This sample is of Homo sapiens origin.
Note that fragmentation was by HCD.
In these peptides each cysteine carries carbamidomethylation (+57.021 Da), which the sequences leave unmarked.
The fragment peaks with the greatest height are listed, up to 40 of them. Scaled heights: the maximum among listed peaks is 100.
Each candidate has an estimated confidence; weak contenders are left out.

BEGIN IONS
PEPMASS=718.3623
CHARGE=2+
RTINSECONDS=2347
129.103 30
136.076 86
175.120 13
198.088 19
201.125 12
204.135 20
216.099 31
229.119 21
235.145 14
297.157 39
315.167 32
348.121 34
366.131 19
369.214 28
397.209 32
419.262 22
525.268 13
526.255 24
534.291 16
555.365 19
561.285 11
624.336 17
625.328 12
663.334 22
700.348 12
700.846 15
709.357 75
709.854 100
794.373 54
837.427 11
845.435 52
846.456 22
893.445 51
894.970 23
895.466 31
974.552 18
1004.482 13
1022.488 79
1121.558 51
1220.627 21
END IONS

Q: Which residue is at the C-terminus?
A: That is lysine (K).

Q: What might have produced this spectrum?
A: QSVVEVMEDSKGK
ID confidence: confident
Other candidates: none found

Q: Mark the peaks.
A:
mz,ion
129.103,y1-H2O
198.088,b2-H2O
201.125,int VE-CO
204.135,y2
216.099,b2
229.119,int VE
297.157,b3-H2O
315.167,b3
397.209,b4-NH3
419.262,y4
525.268,b5-H2O
526.255,b5-NH3
534.291,y5
561.285,y10^2
624.336,b6-H2O
625.328,b6-NH3
663.334,y6
709.357,precursor-H2O^2
709.854,precursor-NH3^2
794.373,y7
893.445,y8
1004.482,y9-H2O
1022.488,y9
1121.558,y10
1220.627,y11

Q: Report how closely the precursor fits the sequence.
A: Since the calculated m/z is 718.3585, the error works out to +5.3 ppm.

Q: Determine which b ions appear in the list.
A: b2 and b3.

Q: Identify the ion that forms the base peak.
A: m/z 709.854 is labelled precursor-NH3^2, which refers to the whole peptide after loss of ammonia.

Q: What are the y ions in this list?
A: y2, y4, y5, y6, y7, y8, y9, y10 and y11.